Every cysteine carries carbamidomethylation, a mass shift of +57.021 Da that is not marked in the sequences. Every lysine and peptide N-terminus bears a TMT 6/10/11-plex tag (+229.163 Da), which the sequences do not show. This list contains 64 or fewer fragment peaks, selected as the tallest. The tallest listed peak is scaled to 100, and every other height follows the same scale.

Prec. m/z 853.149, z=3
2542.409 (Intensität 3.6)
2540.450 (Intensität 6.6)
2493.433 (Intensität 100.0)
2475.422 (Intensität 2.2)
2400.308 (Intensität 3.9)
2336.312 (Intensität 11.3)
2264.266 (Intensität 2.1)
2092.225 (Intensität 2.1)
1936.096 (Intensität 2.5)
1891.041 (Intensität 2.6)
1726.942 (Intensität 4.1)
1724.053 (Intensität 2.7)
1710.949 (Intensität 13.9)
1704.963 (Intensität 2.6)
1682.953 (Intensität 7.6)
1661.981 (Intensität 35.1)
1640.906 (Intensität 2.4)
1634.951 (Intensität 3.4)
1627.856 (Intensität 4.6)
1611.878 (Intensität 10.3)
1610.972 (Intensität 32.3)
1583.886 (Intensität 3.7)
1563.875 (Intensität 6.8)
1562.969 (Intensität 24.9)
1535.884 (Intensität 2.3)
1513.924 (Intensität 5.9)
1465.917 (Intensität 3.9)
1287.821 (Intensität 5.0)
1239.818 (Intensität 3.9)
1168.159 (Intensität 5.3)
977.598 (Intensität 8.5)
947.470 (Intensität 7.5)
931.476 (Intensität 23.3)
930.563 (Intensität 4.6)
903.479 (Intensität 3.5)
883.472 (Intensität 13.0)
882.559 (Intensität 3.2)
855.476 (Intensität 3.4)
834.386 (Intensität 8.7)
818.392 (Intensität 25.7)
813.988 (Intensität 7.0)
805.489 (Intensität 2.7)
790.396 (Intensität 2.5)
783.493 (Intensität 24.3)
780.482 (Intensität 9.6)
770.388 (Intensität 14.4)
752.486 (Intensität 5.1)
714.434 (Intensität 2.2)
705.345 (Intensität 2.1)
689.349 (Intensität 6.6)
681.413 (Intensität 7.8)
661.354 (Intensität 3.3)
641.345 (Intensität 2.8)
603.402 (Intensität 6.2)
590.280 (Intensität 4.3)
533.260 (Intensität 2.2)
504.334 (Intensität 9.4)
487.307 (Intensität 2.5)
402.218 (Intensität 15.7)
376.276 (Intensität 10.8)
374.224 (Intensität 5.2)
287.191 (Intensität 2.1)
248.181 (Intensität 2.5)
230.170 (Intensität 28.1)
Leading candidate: GDMGVEIPPEKVPM(+15.99)VQK
How sure: about even, 60%
Could also be: GDMGVEIP(+15.99)PEKVPMVQK [less likely, 25%]; GDM(+15.99)GVEIPPEKVPMVQK [less likely, 5%]
Positional isomers that this scan does not fully resolve.
Protein match: Pyruvate kinase (pyk, Q99TG5) | Position in protein: 244-260 | Species: Staphylococcus aureus | Neutral mass: 2556.425 Da
Fragment annotation (best match):
230.170,whole tag
818.392,b6
1562.969,y10-CH4SO
783.493,y5-CH4SO
931.476,b7
402.218,b2
1710.949,b12
376.276,y1
1611.878,b11
780.482,int PPEKV
504.334,y2
681.413,int PPEK
1682.953,a12
813.988,y10 2+
689.349,b5
603.402,y3
374.224,a2
590.280,b4
1465.917,y9-CH4SO
1239.818,y7-CH4SO
1583.886,a11
903.479,a7
661.354,a5
882.559,y6-CH4SO
1891.041,b14-CH4SO
790.396,a6
487.307,y2-NH3
533.260,b3
287.191,b1
2092.225,y15-CH4SO

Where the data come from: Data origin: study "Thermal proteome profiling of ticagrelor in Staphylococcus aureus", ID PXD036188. The sample comes from Staphylococcus aureus. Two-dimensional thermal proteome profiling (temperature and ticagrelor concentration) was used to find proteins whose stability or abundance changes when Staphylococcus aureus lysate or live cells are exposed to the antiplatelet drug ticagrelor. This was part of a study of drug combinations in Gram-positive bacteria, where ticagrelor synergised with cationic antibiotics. Sample details: tmt mix: ticagrelor doses and temperatures (2D thermal proteome profiling). Cleaved with trypsin. Instrument for these spectra: Q Exactive.